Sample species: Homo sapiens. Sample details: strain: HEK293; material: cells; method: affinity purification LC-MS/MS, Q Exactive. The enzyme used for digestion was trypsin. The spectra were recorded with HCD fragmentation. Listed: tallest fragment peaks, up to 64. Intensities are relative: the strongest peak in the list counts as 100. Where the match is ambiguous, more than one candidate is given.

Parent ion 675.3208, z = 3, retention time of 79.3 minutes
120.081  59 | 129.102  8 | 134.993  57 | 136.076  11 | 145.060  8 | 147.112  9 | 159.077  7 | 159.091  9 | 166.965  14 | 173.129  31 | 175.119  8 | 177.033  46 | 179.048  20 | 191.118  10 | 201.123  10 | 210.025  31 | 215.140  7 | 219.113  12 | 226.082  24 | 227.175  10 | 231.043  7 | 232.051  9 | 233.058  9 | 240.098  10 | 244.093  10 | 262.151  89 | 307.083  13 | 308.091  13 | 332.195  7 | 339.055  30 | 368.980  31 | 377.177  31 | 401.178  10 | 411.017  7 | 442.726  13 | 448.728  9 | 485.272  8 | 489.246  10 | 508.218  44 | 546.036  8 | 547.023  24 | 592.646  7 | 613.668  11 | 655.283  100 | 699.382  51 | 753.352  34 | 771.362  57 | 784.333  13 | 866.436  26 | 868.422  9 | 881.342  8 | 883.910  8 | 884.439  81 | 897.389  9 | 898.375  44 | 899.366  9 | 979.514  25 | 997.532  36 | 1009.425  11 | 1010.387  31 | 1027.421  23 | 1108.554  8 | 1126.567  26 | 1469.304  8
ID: EQIREDILENQ(deam)FMDSR [0.98]
Elemental formula: C84H134N24O32S | Mass error: +4.4 ppm | Bond coverage: 11 of 15 | Organism: Homo sapiens | Order not fixed by the main ion series: E1-Q2, I3-D6
Fragment ions: 120.08 -> imm F, 175.12 -> y1, 226.08 -> int. EN-H2O, 227.18 -> int. IL, 240.10 -> b2-H2O, 244.09 -> int. EN, 262.15 -> y2, 377.18 -> y3, 401.18 -> int. RED, 442.73 -> b7(2+), 508.22 -> y4, 655.28 -> y5, 753.35 -> b6-H2O, 771.36 -> b6, 784.33 -> y6, 866.44 -> b7-H2O, 881.34 -> y7-NH3, 883.91 -> y14(2+), 884.44 -> b7, 898.38 -> y7, 979.51 -> b8-H2O, 997.53 -> b8, 1010.39 -> y8-NH3, 1027.42 -> y8, 1108.55 -> b9-H2O, 1126.57 -> b9